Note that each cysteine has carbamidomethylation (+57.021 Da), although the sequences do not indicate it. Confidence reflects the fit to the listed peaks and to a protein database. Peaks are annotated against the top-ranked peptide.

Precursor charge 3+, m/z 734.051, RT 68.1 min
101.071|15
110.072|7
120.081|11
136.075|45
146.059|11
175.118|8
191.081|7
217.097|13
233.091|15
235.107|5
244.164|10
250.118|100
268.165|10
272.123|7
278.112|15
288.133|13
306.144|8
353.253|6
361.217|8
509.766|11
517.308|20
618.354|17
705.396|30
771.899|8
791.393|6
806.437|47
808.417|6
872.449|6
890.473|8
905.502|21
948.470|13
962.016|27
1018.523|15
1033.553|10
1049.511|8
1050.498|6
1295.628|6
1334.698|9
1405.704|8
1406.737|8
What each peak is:
ion	m/z
y1	175.118
y3	361.217
y5	517.308
y6	618.354
y7	705.396
y8	806.437
y9	905.502
y10	1033.553
y13	1334.698
y14	1405.704
y15(2+)	771.899
y19(2+)	962.016
b2	278.112
b12	1295.628
b10-H2O	1050.498
a2	250.118
int PLG	268.165
imm(Q)	101.071
imm(H)	110.072
imm(Y)	136.075
Likeliest peptide: NYPLGIHADSVQVTSTGVVSR (99%)
Chemical formula: C95H154N28O32 | Theoretical neutral mass: 2199.1284 Da | Explained intensity: 69% | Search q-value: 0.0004

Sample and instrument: Recorded for this sample: organism: Mycobacterium smegmatis; material: cell lysate immunoprecipitate; treatment: anti-FLAG pull-down; time: 12 h growth. The digesting enzyme was trypsin. MS instrument: orbitrap | fragmentation: HCD.